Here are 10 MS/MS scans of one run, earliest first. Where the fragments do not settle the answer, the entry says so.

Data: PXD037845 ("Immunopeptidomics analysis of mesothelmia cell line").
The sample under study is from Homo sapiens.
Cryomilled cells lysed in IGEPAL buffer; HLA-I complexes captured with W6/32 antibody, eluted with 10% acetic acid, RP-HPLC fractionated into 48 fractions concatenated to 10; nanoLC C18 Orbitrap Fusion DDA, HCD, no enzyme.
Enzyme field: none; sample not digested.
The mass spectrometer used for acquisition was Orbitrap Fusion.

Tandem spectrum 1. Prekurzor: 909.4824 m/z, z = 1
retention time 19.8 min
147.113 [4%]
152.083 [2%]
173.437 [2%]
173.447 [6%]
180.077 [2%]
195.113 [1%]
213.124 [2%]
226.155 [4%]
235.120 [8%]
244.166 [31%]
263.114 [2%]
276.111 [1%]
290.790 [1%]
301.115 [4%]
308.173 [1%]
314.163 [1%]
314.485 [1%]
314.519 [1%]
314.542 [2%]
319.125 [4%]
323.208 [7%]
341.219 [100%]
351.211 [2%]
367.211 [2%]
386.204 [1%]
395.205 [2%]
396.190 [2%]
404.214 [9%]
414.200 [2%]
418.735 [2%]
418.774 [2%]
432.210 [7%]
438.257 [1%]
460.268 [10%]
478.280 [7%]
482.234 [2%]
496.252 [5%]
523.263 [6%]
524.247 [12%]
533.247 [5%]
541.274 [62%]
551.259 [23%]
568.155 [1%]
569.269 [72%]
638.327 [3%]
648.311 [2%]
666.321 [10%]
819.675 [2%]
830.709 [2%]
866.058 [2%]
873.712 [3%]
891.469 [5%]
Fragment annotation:
147.113  y1
195.113  internal PP
226.155  y2-H2O
235.120  internal HP
244.166  y2
301.115  b4-H2O
308.173  internal GLH
319.125  b4
323.208  y3-H2O
341.219  y3
395.205  internal SGLH
404.214  a5
414.200  b5-H2O
432.210  b5
460.268  y4-H2O
478.280  y4
541.274  a6
551.259  b6-H2O
569.269  b6
638.327  a7
648.311  b7-H2O
666.321  b7
891.469  precursor-H2O
Shortlist:
  SSSGLHPPK (confidence 99%)
PTMs: none
Monoisotopic mass: 908.4716 Da
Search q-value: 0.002

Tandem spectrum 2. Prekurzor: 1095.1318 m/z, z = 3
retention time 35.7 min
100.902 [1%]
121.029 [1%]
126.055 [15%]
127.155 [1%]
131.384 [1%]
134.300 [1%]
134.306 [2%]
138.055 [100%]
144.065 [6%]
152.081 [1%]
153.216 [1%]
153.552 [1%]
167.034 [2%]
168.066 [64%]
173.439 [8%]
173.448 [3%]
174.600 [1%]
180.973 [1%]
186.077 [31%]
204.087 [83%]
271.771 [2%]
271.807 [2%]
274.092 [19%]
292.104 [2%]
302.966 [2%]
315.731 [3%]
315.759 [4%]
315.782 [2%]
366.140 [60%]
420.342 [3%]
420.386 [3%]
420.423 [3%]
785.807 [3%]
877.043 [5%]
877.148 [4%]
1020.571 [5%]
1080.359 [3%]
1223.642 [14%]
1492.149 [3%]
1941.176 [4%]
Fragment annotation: no ion series assigned
Shortlist: unknown

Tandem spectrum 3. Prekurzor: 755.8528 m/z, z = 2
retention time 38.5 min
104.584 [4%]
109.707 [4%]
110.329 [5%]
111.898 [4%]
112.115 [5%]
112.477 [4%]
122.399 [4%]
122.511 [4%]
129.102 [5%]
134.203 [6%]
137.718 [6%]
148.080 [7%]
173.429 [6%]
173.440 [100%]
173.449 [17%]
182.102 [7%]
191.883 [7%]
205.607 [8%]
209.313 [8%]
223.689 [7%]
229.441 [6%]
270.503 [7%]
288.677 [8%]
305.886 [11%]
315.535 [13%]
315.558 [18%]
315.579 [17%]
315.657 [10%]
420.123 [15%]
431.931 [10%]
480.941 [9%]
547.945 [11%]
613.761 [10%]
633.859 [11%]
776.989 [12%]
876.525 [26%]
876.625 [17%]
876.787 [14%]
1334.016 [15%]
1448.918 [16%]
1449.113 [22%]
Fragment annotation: no ion series assigned
Shortlist: none found

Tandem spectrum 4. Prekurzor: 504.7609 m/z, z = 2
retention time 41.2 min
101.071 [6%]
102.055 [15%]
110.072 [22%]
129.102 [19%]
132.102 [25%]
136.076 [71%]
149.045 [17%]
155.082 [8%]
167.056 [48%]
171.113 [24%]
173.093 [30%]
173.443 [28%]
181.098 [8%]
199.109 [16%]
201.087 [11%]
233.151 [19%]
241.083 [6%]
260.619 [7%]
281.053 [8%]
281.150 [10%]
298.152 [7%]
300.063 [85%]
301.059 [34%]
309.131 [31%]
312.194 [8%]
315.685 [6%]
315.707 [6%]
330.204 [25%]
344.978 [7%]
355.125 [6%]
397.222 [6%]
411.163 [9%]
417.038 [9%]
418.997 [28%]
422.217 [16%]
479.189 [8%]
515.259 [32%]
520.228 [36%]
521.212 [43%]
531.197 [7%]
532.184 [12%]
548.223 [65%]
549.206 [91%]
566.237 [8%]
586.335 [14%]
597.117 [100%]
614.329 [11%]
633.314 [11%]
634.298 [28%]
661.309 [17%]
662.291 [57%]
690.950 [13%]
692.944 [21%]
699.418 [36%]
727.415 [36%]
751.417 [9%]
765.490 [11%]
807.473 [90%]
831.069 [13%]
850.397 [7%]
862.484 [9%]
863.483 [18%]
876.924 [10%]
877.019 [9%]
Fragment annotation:
101.071  a1
102.055  immonium E
110.072  immonium H
132.102  y1
233.151  y2
241.083  b2-NH3
309.131  internal NGH
312.194  y3-H2O
330.204  y3
355.125  b3-NH3
411.163  b4-H2O
422.217  internal NGHL
548.223  b5-H2O
549.206  b5-NH3
566.237  b5
661.309  b6-H2O
662.291  b6-NH3
751.417  y7
Shortlist:
  QENGHLPTL (confidence 98%)
PTMs: none
Monoisotopic mass: 1007.5036 Da
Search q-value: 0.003
Apparently also in the isolation window: AETGRVIYV [z=2] - b2 201.087, y2 281.150, b5 515.259, b6 614.329, b7 727.415, y7 807.473

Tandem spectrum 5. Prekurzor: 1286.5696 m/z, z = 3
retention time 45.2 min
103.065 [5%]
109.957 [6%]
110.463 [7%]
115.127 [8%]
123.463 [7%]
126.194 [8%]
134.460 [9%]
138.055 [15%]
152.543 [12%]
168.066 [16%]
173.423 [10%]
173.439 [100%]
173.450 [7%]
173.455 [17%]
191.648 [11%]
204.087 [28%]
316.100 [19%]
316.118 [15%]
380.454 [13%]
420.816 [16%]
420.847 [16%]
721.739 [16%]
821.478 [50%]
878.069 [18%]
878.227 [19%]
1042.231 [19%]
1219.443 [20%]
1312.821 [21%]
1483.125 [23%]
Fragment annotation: no ion series assigned
Shortlist: no peptide assigned

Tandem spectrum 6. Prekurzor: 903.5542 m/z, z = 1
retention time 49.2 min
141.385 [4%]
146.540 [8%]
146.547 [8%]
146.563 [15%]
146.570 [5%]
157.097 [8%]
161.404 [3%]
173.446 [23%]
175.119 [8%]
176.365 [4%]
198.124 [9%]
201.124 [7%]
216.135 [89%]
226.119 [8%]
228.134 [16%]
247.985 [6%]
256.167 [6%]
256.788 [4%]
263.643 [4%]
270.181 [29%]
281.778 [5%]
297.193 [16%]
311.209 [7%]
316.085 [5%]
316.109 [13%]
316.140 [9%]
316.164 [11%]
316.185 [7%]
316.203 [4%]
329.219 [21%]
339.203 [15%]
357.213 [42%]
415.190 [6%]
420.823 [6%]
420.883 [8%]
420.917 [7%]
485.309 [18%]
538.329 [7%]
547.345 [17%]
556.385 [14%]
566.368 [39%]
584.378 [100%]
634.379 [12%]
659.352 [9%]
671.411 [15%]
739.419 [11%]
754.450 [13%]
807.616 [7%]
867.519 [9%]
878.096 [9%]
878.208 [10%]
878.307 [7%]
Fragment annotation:
157.097  b2
198.124  internal SK-H2O
201.124  internal IS
216.135  internal SK
270.181  b3
329.219  a4
339.203  b4-H2O
357.213  b4
485.309  b5
547.345  y5
556.385  a6
566.368  b6-H2O
584.378  b6
634.379  y6
671.411  b7
754.450  b8-H2O
Shortlist:
  GVISKVSTL (confidence 99%)
PTMs: none
Monoisotopic mass: 902.5437 Da
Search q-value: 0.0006

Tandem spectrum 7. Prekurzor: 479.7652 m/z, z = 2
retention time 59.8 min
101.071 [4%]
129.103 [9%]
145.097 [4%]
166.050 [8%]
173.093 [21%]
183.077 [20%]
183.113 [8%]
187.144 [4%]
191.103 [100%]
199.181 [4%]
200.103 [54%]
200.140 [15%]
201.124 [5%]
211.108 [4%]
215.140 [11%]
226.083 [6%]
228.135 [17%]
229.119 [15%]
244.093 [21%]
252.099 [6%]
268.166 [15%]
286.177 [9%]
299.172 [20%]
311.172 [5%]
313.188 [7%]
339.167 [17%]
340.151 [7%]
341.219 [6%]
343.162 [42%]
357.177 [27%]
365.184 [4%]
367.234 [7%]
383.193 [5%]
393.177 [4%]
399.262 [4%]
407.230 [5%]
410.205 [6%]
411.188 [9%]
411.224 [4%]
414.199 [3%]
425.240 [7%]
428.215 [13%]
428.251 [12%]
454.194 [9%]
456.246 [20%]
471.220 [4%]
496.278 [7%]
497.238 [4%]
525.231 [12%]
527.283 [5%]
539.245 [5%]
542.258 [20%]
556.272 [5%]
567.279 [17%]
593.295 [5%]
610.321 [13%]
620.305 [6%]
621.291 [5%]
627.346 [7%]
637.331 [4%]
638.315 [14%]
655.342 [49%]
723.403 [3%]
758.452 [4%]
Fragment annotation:
101.071  immonium Q
173.093  y2-H2O
183.077  b2-NH3
187.144  internal IT-CO
191.103  y2
200.103  b2
200.140  internal QV-CO
201.124  internal VE-CO
211.108  internal VE-H2O
215.140  internal IT
226.083  internal EN-H2O
228.135  internal QV
229.119  internal VE
244.093  internal EN
286.177  y3-H2O
299.172  b3
339.167  internal QVE-H2O
341.219  internal NLI
343.162  internal VEN
357.177  internal QVE
399.262  y4-H2O
410.205  b4-H2O
411.188  b4-NH3
428.215  b4
456.246  internal VENL
471.220  internal QVEN
525.231  b5-NH3
542.258  b5
627.346  a6
637.331  b6-H2O
638.315  b6-NH3
655.342  b6
Shortlist:
  AQVENLITA (confidence 95%)
PTMs: none
Monoisotopic mass: 957.5131 Da
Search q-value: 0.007

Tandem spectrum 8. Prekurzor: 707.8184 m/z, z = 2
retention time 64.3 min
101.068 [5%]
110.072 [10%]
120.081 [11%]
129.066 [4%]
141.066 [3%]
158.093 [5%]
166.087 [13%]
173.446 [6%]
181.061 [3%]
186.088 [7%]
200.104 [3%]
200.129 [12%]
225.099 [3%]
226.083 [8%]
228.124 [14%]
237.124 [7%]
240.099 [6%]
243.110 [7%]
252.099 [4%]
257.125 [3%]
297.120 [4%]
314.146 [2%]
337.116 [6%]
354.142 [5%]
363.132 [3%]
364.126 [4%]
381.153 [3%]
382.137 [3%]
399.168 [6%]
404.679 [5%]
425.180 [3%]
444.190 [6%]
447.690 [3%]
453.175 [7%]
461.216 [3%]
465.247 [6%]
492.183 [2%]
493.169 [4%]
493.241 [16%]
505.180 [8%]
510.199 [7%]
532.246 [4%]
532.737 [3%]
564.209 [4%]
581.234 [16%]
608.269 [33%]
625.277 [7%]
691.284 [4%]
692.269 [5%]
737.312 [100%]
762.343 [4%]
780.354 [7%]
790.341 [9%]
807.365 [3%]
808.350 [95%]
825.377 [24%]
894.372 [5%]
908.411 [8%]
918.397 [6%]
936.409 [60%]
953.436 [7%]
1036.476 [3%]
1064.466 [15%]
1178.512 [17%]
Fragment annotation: no ion series assigned
Shortlist: unassigned

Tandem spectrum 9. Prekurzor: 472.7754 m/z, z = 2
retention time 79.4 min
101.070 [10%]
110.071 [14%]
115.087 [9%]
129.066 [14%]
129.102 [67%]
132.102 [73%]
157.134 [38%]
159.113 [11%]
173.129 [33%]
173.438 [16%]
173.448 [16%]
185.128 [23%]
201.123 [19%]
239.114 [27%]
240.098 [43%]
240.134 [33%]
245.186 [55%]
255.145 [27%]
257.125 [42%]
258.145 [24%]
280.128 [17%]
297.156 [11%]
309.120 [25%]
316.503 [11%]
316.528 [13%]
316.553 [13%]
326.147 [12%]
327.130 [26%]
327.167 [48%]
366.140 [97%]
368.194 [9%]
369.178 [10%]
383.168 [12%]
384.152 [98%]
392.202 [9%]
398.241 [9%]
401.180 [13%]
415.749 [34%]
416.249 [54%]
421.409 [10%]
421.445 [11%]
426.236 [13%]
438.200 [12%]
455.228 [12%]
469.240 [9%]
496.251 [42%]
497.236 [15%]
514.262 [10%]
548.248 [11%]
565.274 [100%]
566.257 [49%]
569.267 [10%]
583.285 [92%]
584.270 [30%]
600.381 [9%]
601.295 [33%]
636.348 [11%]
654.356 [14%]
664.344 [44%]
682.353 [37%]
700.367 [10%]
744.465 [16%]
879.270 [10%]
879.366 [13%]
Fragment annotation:
101.070  a1
132.102  y1
239.114  b2-H2O
240.098  b2-NH3
240.134  internal SGL-H2O
245.186  y2
257.125  b2
258.145  internal SGL
326.147  b3-H2O
327.130  b3-NH3
383.168  b4-H2O
384.152  b4-NH3
401.180  b4
496.251  b5-H2O
497.236  b5-NH3
514.262  b5
583.285  b6-H2O
584.270  b6-NH3
601.295  b6
682.353  b7-H2O
700.367  b7
Shortlist:
  QQSGLSVLL (confidence 99%)
PTMs: none
Monoisotopic mass: 943.5338 Da
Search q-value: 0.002

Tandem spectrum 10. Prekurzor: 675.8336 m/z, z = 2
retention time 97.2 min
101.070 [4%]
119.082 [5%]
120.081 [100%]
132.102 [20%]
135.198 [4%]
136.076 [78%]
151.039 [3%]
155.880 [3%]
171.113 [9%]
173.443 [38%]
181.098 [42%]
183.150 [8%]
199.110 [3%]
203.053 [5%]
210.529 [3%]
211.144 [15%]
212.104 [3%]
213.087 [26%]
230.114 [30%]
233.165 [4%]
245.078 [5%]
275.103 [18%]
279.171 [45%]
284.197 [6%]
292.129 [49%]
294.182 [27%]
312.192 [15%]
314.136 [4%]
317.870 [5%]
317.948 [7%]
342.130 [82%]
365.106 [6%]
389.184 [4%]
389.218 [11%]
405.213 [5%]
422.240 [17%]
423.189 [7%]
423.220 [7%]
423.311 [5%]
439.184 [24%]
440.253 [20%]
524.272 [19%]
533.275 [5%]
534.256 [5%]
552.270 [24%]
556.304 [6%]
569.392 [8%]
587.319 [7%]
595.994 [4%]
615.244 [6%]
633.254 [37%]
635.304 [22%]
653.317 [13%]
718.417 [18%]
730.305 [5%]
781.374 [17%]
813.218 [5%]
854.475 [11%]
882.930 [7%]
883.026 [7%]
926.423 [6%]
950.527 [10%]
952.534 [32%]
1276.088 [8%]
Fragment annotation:
101.070  immonium Q
120.081  immonium F
132.102  y1
136.076  immonium Y
275.103  b2-NH3
279.171  y2
292.129  b2
294.182  internal PLT-H2O
312.192  internal PLT
342.130  internal PDE
389.184  b3
389.218  y3-H2O
439.184  internal PDEP
440.253  internal PLTQ
552.270  internal PDEPL
587.319  internal PLTQF
615.244  b5-H2O
633.254  b5
653.317  internal PDEPLT
718.417  y6
730.305  b6
926.423  b8-H2O
Shortlist:
  YQPDEPLTQFL (confidence 99%)
PTMs: none
Monoisotopic mass: 1349.6503 Da
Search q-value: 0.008